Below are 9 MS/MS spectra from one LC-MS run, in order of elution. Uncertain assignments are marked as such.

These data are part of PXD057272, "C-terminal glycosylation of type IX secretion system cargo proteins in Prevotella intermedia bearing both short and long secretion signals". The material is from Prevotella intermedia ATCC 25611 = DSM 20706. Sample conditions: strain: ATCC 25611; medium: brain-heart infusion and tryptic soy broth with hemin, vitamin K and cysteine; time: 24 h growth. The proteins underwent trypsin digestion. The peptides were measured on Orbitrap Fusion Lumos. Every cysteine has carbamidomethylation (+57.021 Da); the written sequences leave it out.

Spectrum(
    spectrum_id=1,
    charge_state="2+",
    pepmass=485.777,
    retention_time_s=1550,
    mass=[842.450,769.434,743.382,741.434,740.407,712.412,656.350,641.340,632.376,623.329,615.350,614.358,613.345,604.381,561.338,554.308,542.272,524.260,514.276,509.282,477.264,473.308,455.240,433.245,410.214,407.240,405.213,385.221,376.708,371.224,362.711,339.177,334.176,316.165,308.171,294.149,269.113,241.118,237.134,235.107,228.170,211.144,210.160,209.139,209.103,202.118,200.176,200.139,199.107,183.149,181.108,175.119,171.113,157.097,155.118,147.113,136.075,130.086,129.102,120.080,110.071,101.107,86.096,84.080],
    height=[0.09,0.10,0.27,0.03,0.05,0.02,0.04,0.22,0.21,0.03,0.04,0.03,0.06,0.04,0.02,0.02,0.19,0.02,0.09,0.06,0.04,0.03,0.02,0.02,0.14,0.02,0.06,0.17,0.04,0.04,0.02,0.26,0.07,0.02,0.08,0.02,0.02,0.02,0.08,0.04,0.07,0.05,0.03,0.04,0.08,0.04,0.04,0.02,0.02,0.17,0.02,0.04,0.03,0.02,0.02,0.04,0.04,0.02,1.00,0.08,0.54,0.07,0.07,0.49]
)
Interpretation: no confident match
Neutral mass: 969.539 Da

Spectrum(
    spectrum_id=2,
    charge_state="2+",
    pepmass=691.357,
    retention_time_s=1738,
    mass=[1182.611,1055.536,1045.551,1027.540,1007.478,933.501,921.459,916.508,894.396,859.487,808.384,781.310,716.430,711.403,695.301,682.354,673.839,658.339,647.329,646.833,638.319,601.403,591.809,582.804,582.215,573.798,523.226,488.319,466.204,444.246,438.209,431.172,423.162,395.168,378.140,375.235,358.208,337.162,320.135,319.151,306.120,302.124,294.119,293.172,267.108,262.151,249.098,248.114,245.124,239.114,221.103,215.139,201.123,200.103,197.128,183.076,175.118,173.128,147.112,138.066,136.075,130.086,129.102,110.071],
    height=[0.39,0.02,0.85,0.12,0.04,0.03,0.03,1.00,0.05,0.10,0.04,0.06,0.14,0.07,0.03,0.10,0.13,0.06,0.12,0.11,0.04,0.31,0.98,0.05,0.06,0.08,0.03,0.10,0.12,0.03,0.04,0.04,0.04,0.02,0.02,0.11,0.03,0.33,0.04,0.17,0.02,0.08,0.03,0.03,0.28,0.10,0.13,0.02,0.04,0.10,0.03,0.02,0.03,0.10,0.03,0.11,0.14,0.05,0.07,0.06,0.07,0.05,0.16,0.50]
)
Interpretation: AQHEGE[+14.0157]DIIISR, 90%
Molecular formula: C58H96N18O21; Matched intensity: 83%; Taxon: Prevotella intermedia; Neutral mass: 1380.699 Da
Assignments: immonium H (110.071); internal IS-CO (173.128); y1 (175.118); b2-NH3 (183.076); b2 (200.103); internal IS (201.123); internal HE-CO (239.114); y2-NH3 (245.124); internal HE-H2O (249.098); y2 (262.151); internal HE (267.108); b3-H2O (319.151); b3-NH3 (320.135); b3 (337.162); y3-NH3 (358.208); y3 (375.235); internal QHE (395.168); a4 (438.209); b4 (466.204); y4 (488.319); b5 (523.226); y10-H2O++ (582.804); y10++ (591.809); y5 (601.403); y11-H2O++ (646.833); y11-NH3++ (647.329); p-H2O++ (682.354); y6 (716.430); b7 (781.310); y7 (859.487); b8 (894.396); y8 (916.508); b9 (1007.478); y9-H2O (1027.540); y9 (1045.551); y10 (1182.611)

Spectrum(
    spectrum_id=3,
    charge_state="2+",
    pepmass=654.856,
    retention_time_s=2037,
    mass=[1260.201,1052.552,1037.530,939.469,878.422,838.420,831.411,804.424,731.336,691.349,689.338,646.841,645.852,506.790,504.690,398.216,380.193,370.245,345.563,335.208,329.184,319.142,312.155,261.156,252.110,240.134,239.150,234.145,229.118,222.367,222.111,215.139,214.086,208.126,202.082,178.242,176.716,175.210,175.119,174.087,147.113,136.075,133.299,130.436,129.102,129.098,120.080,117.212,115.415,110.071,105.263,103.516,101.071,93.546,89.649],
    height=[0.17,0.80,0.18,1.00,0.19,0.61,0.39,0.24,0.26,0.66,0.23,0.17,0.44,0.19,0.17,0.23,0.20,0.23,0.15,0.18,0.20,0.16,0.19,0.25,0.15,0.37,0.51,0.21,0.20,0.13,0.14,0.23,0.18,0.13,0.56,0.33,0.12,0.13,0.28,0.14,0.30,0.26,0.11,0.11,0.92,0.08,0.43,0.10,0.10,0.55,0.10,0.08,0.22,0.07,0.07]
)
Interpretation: QKITFGW[+31.9898]QLR, 85%
Molecular formula: C60H93N17O16; Matched intensity: 38%; Neutral mass: 1307.697 Da
Assignments: a1 (101.071); immonium F (120.080); y1 (175.119); b2-H2O (239.150); b2-NH3 (240.134); b3 (370.245); p-H2O++ (645.852); y5 (691.349); y6 (838.420); y7 (939.469); y8 (1052.552)

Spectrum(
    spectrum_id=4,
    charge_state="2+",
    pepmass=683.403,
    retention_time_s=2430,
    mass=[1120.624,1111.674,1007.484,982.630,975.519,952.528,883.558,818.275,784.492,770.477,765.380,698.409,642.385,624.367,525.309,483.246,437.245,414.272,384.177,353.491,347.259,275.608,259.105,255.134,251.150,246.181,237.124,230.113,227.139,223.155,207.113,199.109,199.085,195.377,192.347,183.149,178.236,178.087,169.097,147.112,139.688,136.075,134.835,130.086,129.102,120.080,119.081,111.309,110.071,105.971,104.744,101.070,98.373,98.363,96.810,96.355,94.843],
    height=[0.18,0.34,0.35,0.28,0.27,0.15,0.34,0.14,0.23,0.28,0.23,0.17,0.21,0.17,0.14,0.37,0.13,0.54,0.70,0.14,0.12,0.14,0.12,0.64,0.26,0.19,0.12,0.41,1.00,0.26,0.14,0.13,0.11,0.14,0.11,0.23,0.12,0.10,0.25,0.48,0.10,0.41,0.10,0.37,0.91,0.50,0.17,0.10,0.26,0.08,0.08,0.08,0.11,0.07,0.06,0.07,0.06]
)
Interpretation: [+26.0157]-EVEVIKEVPAVK, 85%
Matched intensity: 54%; Neutral mass: 1364.791 Da
Assignments: y1-H2O (129.102); y1-NH3 (130.086); y1 (147.112); internal PA (169.097); a2 (227.139); b2-H2O (237.124); y2 (246.181); b2 (255.134); b3 (384.177); y4 (414.272); b4 (483.246); y6-H2O (624.367); y6 (642.385); y7 (770.477); y8 (883.558); b8 (952.528); y9 (982.630); y10 (1111.674); b10 (1120.624)

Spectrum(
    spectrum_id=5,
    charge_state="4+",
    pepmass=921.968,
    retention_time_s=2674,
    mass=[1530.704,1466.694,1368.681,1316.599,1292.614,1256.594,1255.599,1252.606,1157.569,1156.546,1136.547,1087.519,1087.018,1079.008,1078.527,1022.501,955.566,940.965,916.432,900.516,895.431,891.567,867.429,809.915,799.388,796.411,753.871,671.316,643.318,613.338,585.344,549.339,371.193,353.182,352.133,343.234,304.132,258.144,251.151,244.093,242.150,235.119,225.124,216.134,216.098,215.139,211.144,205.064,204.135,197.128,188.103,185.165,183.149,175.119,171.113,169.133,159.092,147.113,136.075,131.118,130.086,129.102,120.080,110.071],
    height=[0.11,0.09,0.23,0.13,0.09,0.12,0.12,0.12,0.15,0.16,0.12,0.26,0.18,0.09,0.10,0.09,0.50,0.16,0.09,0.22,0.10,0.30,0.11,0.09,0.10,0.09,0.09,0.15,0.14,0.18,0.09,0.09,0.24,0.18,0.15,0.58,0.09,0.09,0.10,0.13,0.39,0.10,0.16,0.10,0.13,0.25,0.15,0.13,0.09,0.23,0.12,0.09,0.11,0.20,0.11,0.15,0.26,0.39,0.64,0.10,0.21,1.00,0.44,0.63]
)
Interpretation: EIQFH[+15.9949]PTTDAVLHIDFYEVNESKPIVM[+15.9949]GVPVK, 35%
Neutral mass: 3683.843 Da
Assignments: immonium H (110.071); immonium F (120.080); y1-H2O (129.102); y1-NH3 (130.086); immonium Y (136.075); y1 (147.113); internal VP-CO (169.133); internal AV (171.113); internal PI-CO (183.149); internal VP (197.128); internal M[+15.9949]G (205.064); internal PI (211.144); a2 (215.139); internal NE-CO (216.098); internal SK (216.134); b2-H2O (225.124); internal IQ (242.150); internal NE (244.093); internal LH (251.151); internal VM[+15.9949]G (304.132); y3 (343.234); b3-H2O (353.182); b3 (371.193); internal PIVM[+15.9949]GV (613.338); a5 (643.318); b5 (671.316); b14++ (809.915); b15++ (867.429); y9-CH4SO (891.567); b16++ (940.965); y9 (955.566); b17++ (1022.501); b18++ (1087.018); b18++ iso1 (1087.519); b19++ (1136.547); b11 (1255.599); b11 iso1 (1256.594); b22-H2O++ (1292.614); b12 (1368.681)

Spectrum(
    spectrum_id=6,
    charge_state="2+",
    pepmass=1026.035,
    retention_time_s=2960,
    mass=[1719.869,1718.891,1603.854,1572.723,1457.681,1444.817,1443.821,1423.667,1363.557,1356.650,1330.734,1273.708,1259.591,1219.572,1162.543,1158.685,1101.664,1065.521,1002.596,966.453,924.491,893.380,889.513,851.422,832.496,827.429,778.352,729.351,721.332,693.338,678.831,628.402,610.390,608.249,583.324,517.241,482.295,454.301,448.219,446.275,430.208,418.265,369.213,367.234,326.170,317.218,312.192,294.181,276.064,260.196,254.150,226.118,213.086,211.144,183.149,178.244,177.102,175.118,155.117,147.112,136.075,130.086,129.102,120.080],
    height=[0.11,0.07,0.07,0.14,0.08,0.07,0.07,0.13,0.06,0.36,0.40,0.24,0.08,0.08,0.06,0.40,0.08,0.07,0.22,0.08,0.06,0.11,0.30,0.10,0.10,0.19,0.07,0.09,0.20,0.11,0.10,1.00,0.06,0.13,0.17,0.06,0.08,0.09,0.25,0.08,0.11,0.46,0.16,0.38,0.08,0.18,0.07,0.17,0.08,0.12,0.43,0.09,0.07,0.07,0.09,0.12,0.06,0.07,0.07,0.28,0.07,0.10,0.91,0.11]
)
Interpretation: GFKDCLGN[+0.9840]GVLGGFPITGLK, 99%
Molecular formula: C93H147N23O27S; Matched intensity: 69%; Taxon: Prevotella intermedia; Neutral mass: 2050.055 Da
Assignments: immonium F (120.080); y1-H2O (129.102); y1-NH3 (130.086); y1 (147.112); a2 (177.102); internal PI-CO (183.149); internal PI (211.144); y2 (260.196); internal DC (276.064); internal PIT-H2O (294.181); internal PIT (312.192); y3 (317.218); internal PITG (369.213); y4 (418.265); b4-H2O (430.208); b4 (448.219); internal PITGL (482.295); internal KDCL (517.241); b5 (608.249); y6-H2O (610.390); y6 (628.402); a6 (693.338); b6 (721.332); b7 (778.352); y8 (832.496); y17-NH3++ (851.422); y9 (889.513); b8 (893.380); y10 (1002.596); y11 (1101.664); y12 (1158.685); b12 (1219.572); y13 (1273.708); y14 (1330.734); b14 (1423.667); y15 (1443.821); y15 iso1 (1444.817); y16 (1603.854)

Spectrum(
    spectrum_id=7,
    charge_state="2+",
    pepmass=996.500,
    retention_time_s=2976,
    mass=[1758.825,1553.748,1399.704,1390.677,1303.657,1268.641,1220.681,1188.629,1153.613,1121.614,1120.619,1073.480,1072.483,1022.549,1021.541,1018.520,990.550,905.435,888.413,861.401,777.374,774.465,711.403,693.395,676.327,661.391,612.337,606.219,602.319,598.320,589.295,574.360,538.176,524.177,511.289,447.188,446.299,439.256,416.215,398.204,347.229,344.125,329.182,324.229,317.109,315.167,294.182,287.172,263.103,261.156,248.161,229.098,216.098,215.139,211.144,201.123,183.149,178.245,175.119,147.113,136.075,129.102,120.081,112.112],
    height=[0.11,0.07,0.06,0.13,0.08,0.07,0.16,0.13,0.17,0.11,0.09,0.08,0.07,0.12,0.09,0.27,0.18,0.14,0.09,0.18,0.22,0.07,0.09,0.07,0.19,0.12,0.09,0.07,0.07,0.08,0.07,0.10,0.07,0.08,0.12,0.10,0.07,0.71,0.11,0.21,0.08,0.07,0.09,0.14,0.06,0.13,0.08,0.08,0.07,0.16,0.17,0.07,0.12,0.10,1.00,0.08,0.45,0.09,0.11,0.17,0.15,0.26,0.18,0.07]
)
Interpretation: [+26.0157]-LAIDYSDGIIQTSNDVNK, 90%
Matched intensity: 53%; Neutral mass: 1990.985 Da
Assignments: a1 (112.112); y1-H2O (129.102); immonium Y (136.075); y1 (147.113); a2 (183.149); b2 (211.144); y2 (261.156); internal SND (317.109); b3 (324.229); b4 (439.256); y5 (589.295); b5 (602.319); y6 (676.327); y7 (777.374); b8 (861.401); y8-NH3 (888.413); y8 (905.435); y9 (1018.520); y11 (1188.629); y12 (1303.657); y13 (1390.677); y14 (1553.748)

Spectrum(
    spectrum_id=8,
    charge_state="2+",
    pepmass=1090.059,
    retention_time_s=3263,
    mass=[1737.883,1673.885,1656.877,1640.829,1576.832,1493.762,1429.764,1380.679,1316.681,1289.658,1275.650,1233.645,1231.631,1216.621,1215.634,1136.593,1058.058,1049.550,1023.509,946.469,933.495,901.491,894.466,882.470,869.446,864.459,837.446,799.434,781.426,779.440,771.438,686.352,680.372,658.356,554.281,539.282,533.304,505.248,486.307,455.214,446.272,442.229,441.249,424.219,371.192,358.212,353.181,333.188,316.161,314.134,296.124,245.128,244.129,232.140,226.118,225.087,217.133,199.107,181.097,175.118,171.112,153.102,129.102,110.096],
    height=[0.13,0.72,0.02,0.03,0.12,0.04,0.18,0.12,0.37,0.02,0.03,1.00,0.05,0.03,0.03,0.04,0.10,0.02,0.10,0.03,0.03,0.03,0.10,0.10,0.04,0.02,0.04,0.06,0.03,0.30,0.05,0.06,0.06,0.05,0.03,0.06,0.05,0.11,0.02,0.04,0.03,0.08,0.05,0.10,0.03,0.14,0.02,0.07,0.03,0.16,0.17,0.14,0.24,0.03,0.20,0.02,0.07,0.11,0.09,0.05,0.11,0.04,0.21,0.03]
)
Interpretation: [+26.0157]-ATDKPFLM[+15.9949]PIEDVFSITGR, 85%
Matched intensity: 88%; Taxon: Prevotella intermedia; Neutral mass: 2178.103 Da
Assignments: a2 (171.112); y1 (175.118); b2-H2O (181.097); b2 (199.107); internal PF-CO (217.133); y2 (232.140); internal DK (244.129); internal PF (245.128); b3-H2O (296.124); b3 (314.134); y3-NH3 (316.161); y3 (333.188); internal PFL (358.212); b4-H2O (424.219); b4 (442.229); y4 (446.272); internal PIED (455.214); internal KPFL (486.307); internal PFLM[+15.9949] (505.248); y5 (533.304); b5 (539.282); internal PIEDV (554.281); a6 (658.356); y6 (680.372); b6 (686.352); a7 (771.438); y7 (779.440); b7-H2O (781.426); b7 (799.434); y15-CH4SO++ (837.446); y15++ (869.446); b8-CH4SO (882.470); y8 (894.466); y16-CH4SO++ (901.491); y16++ (933.495); b8 (946.469); y9 (1023.509); p-CH4SO++ (1058.058); y10 (1136.593); y11-H2O (1215.634); y11-NH3 (1216.621); y11 (1233.645); y12-CH4SO (1316.681); y12 (1380.679); y13-CH4SO (1429.764); y13 (1493.762); y14-CH4SO (1576.832); y14 (1640.829); y15-CH4SO (1673.885); y15 (1737.883)

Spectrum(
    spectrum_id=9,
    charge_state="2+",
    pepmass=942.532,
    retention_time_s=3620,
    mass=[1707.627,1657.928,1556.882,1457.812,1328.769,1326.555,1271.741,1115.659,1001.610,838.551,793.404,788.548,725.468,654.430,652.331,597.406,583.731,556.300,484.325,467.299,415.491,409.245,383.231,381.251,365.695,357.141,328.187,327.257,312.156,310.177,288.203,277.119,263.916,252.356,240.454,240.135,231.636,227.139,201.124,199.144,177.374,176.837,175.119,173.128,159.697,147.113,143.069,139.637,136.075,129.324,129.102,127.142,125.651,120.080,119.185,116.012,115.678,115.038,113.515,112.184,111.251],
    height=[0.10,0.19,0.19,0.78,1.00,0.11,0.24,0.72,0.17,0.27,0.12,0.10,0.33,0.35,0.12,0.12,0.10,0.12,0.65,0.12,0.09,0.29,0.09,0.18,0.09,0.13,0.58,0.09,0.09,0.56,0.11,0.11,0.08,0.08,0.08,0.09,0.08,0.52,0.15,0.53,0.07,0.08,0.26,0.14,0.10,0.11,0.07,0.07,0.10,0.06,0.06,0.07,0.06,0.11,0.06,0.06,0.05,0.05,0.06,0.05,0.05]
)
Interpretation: [+26.0157]-SLTVEGGVNYLAGLPLVR, 85%
Matched intensity: 74%; Neutral mass: 1883.049 Da
Assignments: immonium Y (136.075); internal TV-CO (173.128); y1 (175.119); a2 (199.144); internal TV (201.124); b2 (227.139); b3-H2O (310.177); b3 (328.187); internal GLPL (381.251); b4-H2O (409.245); y4-NH3 (467.299); y4 (484.325); b5 (556.300); y5 (597.406); b7-H2O (652.331); y6 (654.430); y7 (725.468); y8 (838.551); y9 (1001.610); y10 (1115.659); y12 (1271.741); y13 (1328.769); y14 (1457.812); y15 (1556.882); y16 (1657.928)